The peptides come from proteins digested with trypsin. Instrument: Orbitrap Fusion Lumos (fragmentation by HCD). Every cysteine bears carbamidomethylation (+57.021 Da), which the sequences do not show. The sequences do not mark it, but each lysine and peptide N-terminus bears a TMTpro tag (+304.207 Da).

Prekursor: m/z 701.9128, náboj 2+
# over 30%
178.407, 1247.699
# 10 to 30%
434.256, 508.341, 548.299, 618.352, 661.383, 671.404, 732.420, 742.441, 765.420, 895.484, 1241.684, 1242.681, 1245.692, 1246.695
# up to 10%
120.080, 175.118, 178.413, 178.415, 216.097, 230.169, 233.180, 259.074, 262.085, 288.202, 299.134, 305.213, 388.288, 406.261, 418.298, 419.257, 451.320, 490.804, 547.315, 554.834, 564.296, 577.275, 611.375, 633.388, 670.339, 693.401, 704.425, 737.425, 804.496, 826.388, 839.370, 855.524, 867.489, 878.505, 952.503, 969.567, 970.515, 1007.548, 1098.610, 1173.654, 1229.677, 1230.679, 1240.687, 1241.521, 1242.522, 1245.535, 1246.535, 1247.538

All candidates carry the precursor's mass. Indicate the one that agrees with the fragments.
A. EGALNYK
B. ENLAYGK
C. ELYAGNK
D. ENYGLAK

B, namely ENLAYGK.

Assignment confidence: near certain, 99%
Explained peaks:
- y(1), 451.320
- y(2), 508.341
- y(3), 671.404
- y(4), 742.441
- y(5), 855.524
- y(6), 969.567
- b(1), 434.256
- b(2), 548.299
- b(3), 661.383
- b(4), 732.420
- b(5), 895.484
- b(6), 952.503
- a(1), 406.261
- a(3), 633.388
- a(4), 704.425
- a(5), 867.489
- precursor-NH3++, 693.401
- tag ion, 305.213
Another precursor seems to contribute: GSDFDCELR/2 at m/z 701.83, with y(1) 175.118, y(2) 288.202, b(3) 564.296, y(4) 577.275, b(5) 826.388, y(6) 839.370